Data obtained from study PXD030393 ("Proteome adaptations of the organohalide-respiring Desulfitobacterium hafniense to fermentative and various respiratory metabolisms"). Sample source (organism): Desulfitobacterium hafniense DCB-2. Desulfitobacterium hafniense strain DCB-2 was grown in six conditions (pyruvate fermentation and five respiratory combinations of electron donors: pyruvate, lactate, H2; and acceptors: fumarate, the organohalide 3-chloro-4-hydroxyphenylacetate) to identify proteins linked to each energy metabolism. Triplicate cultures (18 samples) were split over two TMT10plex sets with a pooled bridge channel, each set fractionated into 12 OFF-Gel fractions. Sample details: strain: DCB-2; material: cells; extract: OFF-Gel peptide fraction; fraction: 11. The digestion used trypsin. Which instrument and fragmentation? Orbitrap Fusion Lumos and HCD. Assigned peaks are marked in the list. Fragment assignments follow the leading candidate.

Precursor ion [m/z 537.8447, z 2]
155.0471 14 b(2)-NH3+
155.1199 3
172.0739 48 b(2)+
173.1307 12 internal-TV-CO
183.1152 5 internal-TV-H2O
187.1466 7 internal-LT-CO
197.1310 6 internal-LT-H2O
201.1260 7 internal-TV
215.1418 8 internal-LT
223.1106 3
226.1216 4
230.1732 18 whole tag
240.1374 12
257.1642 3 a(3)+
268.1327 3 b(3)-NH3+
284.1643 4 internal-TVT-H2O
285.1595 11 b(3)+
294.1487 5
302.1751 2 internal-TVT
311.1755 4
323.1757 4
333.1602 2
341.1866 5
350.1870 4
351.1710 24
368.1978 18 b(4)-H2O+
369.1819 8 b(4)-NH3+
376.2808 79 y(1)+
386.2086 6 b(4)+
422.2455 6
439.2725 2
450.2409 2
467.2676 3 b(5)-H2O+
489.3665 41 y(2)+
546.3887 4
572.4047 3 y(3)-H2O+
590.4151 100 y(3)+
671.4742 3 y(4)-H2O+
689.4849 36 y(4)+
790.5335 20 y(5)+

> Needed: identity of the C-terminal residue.
K (lysine).

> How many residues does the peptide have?
It contains 8 residues.

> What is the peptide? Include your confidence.
GNLTVTIK[+229.1629]
P(correct): 99%

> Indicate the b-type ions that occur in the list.
b2, b3 and b4.

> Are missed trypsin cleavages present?
No.

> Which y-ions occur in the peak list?
y1, y2, y3, y4 and y5.